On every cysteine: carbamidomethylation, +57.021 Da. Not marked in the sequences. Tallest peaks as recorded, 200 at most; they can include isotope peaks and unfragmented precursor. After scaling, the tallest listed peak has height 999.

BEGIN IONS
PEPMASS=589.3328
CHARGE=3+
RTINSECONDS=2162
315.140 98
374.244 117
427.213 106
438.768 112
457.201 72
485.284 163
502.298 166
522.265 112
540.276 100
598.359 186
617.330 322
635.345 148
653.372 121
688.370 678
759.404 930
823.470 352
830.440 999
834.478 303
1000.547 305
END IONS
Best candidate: VAIIGSGPAGLAAADQLNK - 99%
Modified residues: none
Monoisotopic mass: 1764.9734 Da
Precursor mass error: +1.8 ppm
Matched intensity: 75%
Bond coverage: 9 of 18
Observed mass: 1764.977 Da
Stretches of unproven order: V1-G7, P8-A9, L17-K19
Fragment ions: 374.24 is y3, 502.30 is y4, 617.33 is y5, 688.37 is y6, 759.40 is y7, 830.44 is y8, 1000.55 is y10, 598.36 is b7, 823.47 is b10

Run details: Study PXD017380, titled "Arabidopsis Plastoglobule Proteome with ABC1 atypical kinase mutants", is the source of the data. The sample is from Arabidopsis thaliana. Recorded for this sample: strain: Col-0; time: 2.5 weeks growth; medium: soil, 16 hour photoperiod. Peptides were generated by digestion with trypsin. For these measurements the instrument was Q Exactive.